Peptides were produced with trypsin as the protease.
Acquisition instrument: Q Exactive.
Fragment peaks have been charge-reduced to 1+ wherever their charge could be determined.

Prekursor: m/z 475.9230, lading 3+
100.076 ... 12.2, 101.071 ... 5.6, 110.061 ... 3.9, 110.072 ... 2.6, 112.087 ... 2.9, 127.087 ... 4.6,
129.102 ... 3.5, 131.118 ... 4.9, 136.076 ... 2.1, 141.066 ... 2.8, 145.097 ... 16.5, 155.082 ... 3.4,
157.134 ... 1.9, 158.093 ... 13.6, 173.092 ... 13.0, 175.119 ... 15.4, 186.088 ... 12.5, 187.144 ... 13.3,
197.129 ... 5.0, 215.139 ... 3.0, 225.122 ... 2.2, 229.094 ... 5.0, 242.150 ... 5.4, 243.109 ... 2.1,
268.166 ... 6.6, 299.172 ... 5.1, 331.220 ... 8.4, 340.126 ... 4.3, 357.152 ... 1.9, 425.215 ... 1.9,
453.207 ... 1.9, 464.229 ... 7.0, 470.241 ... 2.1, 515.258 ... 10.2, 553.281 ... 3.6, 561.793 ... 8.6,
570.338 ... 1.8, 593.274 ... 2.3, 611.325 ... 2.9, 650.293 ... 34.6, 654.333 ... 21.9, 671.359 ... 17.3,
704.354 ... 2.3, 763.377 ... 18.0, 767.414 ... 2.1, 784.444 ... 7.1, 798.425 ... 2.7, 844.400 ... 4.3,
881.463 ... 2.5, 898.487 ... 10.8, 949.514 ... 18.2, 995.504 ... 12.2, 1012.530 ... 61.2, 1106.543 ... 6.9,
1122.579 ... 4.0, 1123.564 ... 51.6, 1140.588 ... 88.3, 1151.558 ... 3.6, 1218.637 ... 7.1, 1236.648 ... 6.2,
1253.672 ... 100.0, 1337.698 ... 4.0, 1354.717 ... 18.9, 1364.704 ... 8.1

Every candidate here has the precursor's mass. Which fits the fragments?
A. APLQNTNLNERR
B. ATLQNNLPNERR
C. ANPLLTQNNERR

B - ATLQNNLPNERR. Matched ions (b and y): 3 for A, 10 for B and 4 for C.

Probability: 99%
Matched peaks: 101.071 is immonium Q | 112.087 is immonium R-NH3 | 145.097 is a(2)+ | 155.082 is b(2)-H2O+ | 158.093 is y(1)-NH3+ | 173.092 is b(2)+ | 175.119 is y(1)+ | 187.144 is internal TL-CO | 197.129 is internal TL-H2O | 215.139 is internal TL | 229.094 is internal NN | 242.150 is internal LQ | 243.109 is internal QN | 268.166 is b(3)-H2O+ | 331.220 is y(2)+ | 357.152 is internal QNN | 561.793 is y(9)-H2O++ | 654.333 is y(5)-NH3+ | 671.359 is y(5)+ | 767.414 is y(6)-NH3+ | 784.444 is y(6)+ | 881.463 is y(7)-NH3+ | 898.487 is y(7)+ | 995.504 is y(8)-NH3+ | 1012.530 is y(8)+ | 1122.579 is y(9)-H2O+ | 1123.564 is y(9)-NH3+ | 1140.588 is y(9)+ | 1236.648 is y(10)-NH3+ | 1253.672 is y(10)+ | 1337.698 is y(11)-NH3+ | 1354.717 is y(11)+